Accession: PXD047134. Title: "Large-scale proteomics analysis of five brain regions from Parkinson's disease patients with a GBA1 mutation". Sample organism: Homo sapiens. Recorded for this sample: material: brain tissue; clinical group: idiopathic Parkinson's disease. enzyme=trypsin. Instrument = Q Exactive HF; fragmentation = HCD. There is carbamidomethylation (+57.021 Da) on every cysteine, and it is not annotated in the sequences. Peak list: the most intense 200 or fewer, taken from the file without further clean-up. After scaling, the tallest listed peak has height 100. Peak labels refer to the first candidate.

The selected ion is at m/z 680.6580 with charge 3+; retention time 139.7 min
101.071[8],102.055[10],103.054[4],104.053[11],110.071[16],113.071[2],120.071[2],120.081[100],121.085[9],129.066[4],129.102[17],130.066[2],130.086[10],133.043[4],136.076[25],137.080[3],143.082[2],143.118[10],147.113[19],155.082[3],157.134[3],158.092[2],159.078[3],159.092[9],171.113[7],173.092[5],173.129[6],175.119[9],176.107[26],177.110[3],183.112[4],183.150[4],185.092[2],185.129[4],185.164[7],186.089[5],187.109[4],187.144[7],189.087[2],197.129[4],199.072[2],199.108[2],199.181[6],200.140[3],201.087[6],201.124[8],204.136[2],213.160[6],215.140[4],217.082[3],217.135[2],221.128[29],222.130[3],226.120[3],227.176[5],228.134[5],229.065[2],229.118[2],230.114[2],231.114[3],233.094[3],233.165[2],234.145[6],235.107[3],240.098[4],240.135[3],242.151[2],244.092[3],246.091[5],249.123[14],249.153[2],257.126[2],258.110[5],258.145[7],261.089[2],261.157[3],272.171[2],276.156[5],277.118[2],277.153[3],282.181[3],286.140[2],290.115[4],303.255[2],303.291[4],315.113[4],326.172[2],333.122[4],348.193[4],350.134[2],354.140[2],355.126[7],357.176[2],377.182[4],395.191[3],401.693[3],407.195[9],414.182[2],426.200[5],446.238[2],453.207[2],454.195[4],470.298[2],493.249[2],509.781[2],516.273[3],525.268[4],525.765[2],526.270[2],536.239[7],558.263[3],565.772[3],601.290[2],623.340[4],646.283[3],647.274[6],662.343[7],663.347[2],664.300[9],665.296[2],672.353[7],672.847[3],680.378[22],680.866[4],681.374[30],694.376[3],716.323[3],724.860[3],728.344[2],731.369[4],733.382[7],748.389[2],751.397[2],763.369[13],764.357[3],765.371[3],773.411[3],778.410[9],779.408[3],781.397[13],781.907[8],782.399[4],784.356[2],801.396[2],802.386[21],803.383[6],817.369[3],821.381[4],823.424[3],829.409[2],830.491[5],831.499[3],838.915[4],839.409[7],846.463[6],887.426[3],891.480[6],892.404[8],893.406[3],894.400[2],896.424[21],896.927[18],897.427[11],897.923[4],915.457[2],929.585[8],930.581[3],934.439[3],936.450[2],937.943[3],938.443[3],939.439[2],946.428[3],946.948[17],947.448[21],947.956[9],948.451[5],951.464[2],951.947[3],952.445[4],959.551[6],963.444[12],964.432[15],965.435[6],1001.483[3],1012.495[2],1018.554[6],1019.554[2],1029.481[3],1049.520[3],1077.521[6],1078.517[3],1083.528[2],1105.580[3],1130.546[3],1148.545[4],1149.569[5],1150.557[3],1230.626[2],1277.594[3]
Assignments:
147.113,y1
276.156,y2
407.195,y3
536.239,y4
664.300,y5
763.369,y6
892.404,y7
963.444,y8
724.860,y12^2+
781.397,y13^2+
838.915,y14^2+
896.424,y15^2+
946.948,y16^2+
249.123,b2
964.432,b8
1077.521,b9
1148.545,b10
1277.594,b11
129.102,y1-H2O
130.086,y1-NH3
258.145,y2-H2O
130.066,y2-NH3^2+
646.283,y5-H2O
647.274,y5-NH3
887.426,y15-H2O^2+
937.943,y16-H2O^2+
231.114,b2-H2O
946.428,b8-H2O
1130.546,b10-H2O
565.772,b10-H2O^2+
221.128,a2
1049.520,a9
157.134,int(IA-CO)
173.092,int(AE-CO)
173.129,int(SI-CO)
183.112,int(SI-H2O)
185.129,int(IA)
189.087,int(TD-CO)
199.072,int(TD-H2O)
200.140,int(VQ-CO)
201.087,int(AE)
201.124,int(SI)
217.082,int(TD)
228.134,int(VQ)
229.118,int(DL)
230.114,int(QE-CO)
233.094,int(EM-CO)
240.098,int(QE-H2O)
258.110,int(QE)
261.089,int(EM)
357.176,int(EVQ)
101.071,imm Q
102.055,imm E
104.053,imm M
120.081,imm F
121.085,imm F M+1
222.130,a2 M+1
839.409,y14^2+ M+1
893.406,y7 M+1
896.927,y15^2+ M+1
897.427,y15^2+ M+2
897.923,y15^2+ M+3
938.443,y16-H2O^2+ M+1
947.448,y16^2+ M+1
947.956,y16^2+ M+2
948.451,y16^2+ M+3
965.435,b8 M+1
1078.517,b9 M+1
Leading candidate: FTDDLRESIAEVQEMEK - 99%
Molecular formula: C86H138N22O33S
Error: +0.2 ppm
Share of listed intensity explained: 49%
Cleavages seen: 14 of 16
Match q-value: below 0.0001
Protein match: IQ motif and SEC7 domain-containing protein 1 (IQSEC1, Q6DN90)
Protein positions: 853-869
Precursor neutral mass: 2038.952 Da
Likely interfering peptide: TGMILLAGEITSR, charge 2, m/z 681.38; its peaks: b2 159.078, y1 175.119, b3 290.115, y6 662.343, y7 733.382, y8 846.463, y9 959.551